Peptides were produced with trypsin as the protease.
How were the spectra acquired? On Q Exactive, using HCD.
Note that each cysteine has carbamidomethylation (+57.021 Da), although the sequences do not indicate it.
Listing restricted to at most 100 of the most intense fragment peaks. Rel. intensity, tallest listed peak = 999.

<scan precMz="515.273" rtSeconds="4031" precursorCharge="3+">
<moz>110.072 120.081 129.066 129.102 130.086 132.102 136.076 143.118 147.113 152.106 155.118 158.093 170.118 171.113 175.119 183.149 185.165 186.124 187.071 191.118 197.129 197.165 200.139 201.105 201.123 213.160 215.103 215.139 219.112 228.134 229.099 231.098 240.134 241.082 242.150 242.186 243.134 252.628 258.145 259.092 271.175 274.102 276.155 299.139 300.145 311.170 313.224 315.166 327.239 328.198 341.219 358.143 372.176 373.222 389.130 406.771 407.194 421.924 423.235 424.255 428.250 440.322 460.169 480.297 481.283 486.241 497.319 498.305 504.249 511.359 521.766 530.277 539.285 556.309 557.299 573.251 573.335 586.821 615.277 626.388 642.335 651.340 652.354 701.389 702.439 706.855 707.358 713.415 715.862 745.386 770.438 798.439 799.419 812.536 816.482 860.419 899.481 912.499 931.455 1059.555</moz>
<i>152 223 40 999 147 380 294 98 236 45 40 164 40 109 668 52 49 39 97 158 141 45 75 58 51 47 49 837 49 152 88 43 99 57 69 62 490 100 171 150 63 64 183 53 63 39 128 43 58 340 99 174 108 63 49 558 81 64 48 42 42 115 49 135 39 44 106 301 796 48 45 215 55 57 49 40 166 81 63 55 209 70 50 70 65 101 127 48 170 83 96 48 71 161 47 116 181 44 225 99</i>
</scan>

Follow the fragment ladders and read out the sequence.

Since the precursor at m/z 515.273 has charge 3+, its neutral mass is 1542.797 Da.

From a start of water plus a proton (19.018), the y ions read from the C-terminal end:
y1 147.113: +128.095 = K
y2 276.155: +129.042 = E
y3 407.194: +131.039 = M
y4 504.249: +97.055 = P
y6 745.386: +241.137 = tentatively L/I + Q, order unknown
y7 860.419: +115.033 = D
y8 931.455: +71.036 = A
y9 1059.555: +128.100 = K
MH+ exceeds the last y ion by 484.25, corresponding to a gap that this step does not resolve

b-ion series, N-terminus onward, starting at 1.007 (a proton):
b2 243.134: +242.127 = tentatively E + L/I, or K + N, order unknown
b3 372.176: +129.042 = E
b(n) 799.419: +427.243 = a gap that this step does not resolve
b(n) 912.499: +113.080 = L/I

From b 372.176, y 1059.555 and the neutral mass: 113.08 = L/I
From b 912.499, y 504.249 and the neutral mass: 128.06 = Q

Putting the steps together: [242.127]ELKADLQPMEK. This is not a full sequence. L stands for leucine or isoleucine, which have the same mass.

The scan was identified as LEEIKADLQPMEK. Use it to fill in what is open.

242.127: LE, 242.127 by calculation
Whole peptide: calculated 1542.796 Da, measured 1542.797.

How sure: confident
Interpreted peaks: 129.10: y1-H2O+, 215.14: a2+, 504.25: y4+, 243.13: b2+, 147.11: y1+, 931.46: y8+, 530.28: y9++, 642.34: y11-H2O++, 276.16: y2+, 358.14: internal PME, 258.15: y2-H2O+, 715.86: y12++, 130.09: y1-NH3+, 313.22: internal IKA, 707.36: y12-H2O++ isotope, 860.42: y7+, 372.18: b3+, 706.86: y12-H2O++, 252.63: y4++, 1059.56: y9+, 745.39: y6+, 586.82: y10++, 407.19: y3+, 799.42: b7+, 651.34: y11++, 615.28: y5-NH3+, 521.77: y9-NH3++, 912.50: b8+, 486.24: y4-H2O+, 315.17: internal KAD, 428.25: internal IKAD